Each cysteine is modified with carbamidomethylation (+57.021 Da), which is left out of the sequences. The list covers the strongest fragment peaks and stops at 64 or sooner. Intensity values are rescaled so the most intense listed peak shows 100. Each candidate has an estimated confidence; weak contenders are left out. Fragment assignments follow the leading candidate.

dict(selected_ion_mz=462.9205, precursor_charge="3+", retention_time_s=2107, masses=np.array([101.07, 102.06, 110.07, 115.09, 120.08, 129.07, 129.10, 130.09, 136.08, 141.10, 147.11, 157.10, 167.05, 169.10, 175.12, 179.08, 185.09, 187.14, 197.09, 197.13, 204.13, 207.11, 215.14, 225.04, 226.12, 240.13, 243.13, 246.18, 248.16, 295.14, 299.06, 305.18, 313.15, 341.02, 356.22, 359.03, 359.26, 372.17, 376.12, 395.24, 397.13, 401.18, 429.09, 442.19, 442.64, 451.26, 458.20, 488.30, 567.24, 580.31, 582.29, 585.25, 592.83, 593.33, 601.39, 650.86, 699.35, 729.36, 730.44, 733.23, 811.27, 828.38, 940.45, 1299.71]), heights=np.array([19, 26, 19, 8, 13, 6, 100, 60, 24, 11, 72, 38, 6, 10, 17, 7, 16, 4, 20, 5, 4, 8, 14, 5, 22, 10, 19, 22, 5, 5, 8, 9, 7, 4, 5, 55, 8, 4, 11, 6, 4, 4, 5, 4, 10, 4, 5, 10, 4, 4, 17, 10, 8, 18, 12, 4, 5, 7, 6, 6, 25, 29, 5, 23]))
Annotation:
147.11  y(1) +K
246.18  y(2) +V
359.26  y(3) +L
488.30  y(4) +E
601.39  y(5) +L
730.44  y(6) +E
1299.71  y(11)
185.09  b(2) +SP
313.15  b(3) +Q
129.10  y(1)-H2O
130.09  y(1)-NH3
592.83  y(10)-H2O^2
593.33  y(10)-NH3^2
295.14  b(3)-H2O
157.10  a(2)
356.22  internal-LEL
372.17  internal-ELE
442.19  internal-PQSE
101.07  imm. Q
102.06  imm. E
Matches:
1. SPQSEKELELVK 99%
Modifications: none
Elemental formula: C60H103N15O22
Calculated monoisotopic mass: 1385.7402 Da
Error: -0.4 ppm
Matched intensity: 49%
Protein match: 6-bladed beta-propeller (HMPREF9195_01693, A0AA87TE89)
Stretches of unproven order: S4-K6

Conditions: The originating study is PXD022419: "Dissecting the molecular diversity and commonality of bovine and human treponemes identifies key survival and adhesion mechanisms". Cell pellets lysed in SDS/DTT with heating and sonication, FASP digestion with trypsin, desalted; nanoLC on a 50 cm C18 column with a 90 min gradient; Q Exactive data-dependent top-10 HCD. Conditions of this sample: material: cell pellet. Protein digestion was performed with trypsin. Source instrument: Q Exactive.